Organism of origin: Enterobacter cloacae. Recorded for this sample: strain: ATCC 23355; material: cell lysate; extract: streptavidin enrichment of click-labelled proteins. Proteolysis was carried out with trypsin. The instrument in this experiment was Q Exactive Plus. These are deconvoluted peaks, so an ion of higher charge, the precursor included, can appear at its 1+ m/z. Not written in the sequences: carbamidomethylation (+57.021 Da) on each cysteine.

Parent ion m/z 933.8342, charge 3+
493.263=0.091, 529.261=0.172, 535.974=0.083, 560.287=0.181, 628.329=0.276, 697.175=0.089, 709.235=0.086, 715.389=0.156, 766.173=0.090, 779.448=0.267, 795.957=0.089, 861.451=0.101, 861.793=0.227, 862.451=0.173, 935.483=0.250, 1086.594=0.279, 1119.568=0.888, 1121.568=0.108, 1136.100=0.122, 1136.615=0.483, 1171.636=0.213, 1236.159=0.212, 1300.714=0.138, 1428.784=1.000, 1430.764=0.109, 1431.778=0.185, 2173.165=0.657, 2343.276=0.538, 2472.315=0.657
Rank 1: SLQEAVMEEIIKPVLPTEWLSSATK
ID confidence: 90%
Modified residues: none | Chemical formula: C126H207N29O40S | Calculated monoisotopic mass: 2798.4776 Da | Backbone bonds with an ion: 7 of 24 | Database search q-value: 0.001 | Protein: S-adenosylmethionine synthase (metK, A0AAW6NSW4)
Annotated peaks: y5 (493.263); y10 (1119.568); y10^2 (560.287); y13 (1428.784); y19^2 (1086.594); y21^2 (1171.636); y22^2 (1236.159); b5 (529.261); b6 (628.329)